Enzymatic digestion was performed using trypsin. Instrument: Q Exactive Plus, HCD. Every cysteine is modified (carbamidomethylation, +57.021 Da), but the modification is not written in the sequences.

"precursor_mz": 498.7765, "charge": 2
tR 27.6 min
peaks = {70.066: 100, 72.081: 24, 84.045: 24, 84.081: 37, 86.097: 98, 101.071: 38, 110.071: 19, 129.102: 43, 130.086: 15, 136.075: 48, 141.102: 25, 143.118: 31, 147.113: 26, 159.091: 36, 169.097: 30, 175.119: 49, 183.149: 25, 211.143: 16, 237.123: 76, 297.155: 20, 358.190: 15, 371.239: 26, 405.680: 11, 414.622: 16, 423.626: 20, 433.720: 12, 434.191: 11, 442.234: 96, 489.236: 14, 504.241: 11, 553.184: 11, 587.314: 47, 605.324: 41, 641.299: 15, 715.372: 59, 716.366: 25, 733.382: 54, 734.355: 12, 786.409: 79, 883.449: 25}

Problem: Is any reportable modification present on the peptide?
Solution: No, nothing to report.

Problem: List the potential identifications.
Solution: {"LPAQSEPVR": "high, 99%"}

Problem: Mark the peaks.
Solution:
- 70.066: immonium P
- 72.081: immonium V
- 84.045: immonium E-H2O
- 86.097: immonium L/I
- 101.071: immonium Q
- 141.102: internal-PA-CO
- 169.097: internal-PA
- 175.119: y1
- 183.149: a2
- 211.143: b2
- 297.155: internal-PAQ
- 358.190: y6++
- 371.239: y3
- 433.720: y8-NH3++
- 442.234: y8++
- 587.314: y5
- 715.372: y6
- 786.409: y7

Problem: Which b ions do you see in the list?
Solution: b2.

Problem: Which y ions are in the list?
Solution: y1, y3, y5, y6, y7 and y8.

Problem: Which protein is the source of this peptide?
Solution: Vasodilator-stimulated phosphoprotein (Vasp, P70460), residues 294 to 302.

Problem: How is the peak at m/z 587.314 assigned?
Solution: Assignment for m/z 587.314: y5, i.e. the last 5 residues (SEPVR), charge 1+.